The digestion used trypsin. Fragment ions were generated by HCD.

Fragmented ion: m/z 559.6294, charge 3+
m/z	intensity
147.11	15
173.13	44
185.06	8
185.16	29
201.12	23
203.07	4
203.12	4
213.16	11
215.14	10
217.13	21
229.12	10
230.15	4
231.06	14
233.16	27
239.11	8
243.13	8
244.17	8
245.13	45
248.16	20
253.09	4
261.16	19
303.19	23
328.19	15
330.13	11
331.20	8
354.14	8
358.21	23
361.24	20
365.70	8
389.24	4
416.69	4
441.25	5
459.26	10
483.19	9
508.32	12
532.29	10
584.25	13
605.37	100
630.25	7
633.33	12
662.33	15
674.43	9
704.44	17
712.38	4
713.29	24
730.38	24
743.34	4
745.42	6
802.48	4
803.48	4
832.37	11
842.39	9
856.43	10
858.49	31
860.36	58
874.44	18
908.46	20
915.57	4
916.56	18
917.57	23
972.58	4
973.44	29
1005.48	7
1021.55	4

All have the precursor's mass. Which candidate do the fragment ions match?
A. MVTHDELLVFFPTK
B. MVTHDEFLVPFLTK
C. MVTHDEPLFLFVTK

Answer: B, MVTHDEFLVPFLTK.

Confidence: 99%
Interpreted peaks:
- y5, 605.37
- b7, 860.36
- b8, 973.44
- b6, 713.29
- y5++, 303.19
- internal PFL, 358.21
- y3, 361.24
- y2, 248.16
- y6, 704.44
- y1, 147.11
- b5, 584.25
- y4, 508.32
- a7, 832.37
- internal PFLT, 459.26
- internal THDE, 483.19
- internal THD, 354.14
- y2-H2O, 230.15
- a2, 203.12